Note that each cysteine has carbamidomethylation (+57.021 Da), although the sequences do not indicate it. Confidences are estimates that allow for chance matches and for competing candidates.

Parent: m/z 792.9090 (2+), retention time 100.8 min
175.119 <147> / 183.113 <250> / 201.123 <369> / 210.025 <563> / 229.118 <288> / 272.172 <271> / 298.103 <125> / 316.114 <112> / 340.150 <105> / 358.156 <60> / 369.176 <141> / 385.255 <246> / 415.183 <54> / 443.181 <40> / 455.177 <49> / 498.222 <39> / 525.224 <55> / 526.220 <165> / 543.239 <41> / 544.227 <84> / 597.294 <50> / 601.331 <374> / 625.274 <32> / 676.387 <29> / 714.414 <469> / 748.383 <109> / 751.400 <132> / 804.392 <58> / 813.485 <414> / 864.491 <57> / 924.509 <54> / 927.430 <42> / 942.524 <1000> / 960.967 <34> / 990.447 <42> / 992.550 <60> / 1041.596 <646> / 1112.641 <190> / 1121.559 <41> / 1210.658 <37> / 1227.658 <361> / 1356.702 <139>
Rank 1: EVEN[+0.9840]AVEVISEIPR
Reliability: confident
Modifications: deamidation on N4; Molecular formula: C68H113N17O26; Precursor mass error: -0.5 ppm; Bonds covered: 11 of 13; Precursor neutral mass: 1583.803 Da
Annotation: y(1) (175.119) | a(2) (201.123) | b(2) (229.118) | y(2) (272.172) | int EN[+0.9840]A-H2O (298.103) | int EN[+0.9840]A (316.114) | b(3)-H2O (340.150) | b(3) (358.156) | y(3) (385.255) | int VEN[+0.9840]A (415.183) | b(4)-H2O (455.177) | b(5)-H2O (526.220) | b(5) (544.227) | y(5) (601.331) | y(6) (714.414) | y(7) (813.485) | y(8)-H2O (924.509) | y(8) (942.524) | y(9) (1041.596) | y(10) (1112.641) | y(11) (1227.658) | y(12) (1356.702)

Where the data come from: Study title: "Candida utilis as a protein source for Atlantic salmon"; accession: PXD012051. Origin (species): Salmo salar. Conditions of this sample: material: blood plasma. The protease used was trypsin. Source instrument: Q Exactive.